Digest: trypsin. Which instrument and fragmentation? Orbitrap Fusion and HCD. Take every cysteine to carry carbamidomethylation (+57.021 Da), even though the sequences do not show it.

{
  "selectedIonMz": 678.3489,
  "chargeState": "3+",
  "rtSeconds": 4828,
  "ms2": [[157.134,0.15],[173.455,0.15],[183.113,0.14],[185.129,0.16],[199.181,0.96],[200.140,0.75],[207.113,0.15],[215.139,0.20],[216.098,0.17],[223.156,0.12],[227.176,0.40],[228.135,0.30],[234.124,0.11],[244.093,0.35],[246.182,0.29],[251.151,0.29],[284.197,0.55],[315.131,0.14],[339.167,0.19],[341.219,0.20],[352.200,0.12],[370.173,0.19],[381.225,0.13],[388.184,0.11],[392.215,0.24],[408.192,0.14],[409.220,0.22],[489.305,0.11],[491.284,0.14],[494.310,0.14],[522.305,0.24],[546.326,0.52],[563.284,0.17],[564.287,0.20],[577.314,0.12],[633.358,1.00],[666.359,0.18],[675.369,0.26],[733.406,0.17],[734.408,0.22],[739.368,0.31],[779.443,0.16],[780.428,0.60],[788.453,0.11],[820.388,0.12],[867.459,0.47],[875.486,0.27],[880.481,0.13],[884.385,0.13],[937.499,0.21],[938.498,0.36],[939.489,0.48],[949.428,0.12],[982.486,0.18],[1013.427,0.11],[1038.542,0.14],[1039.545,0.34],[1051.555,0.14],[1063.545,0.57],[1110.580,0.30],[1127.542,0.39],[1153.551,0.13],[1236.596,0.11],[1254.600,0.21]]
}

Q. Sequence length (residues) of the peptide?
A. 21 residues long.

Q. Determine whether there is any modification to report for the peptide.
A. Yes (deamidation on N12).

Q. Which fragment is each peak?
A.
246.18  y2 +VK
489.31  y5 +GSV
546.33  y6 +G
633.36  y7 +S
780.43  y8 +F
867.46  y9 +S
982.49  y10 +N(deam)
1153.55  y12 +GN
1254.60  y13 +T
666.36  b7
779.44  b8 +L
1051.56  b11 +TGN
1236.60  b13-NH3
228.14  GLG internal
352.20  TLH internal
409.22  GTLH internal

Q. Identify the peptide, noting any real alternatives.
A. SGLGTLHLTGNN(deam)SFSGGSVVK (98%)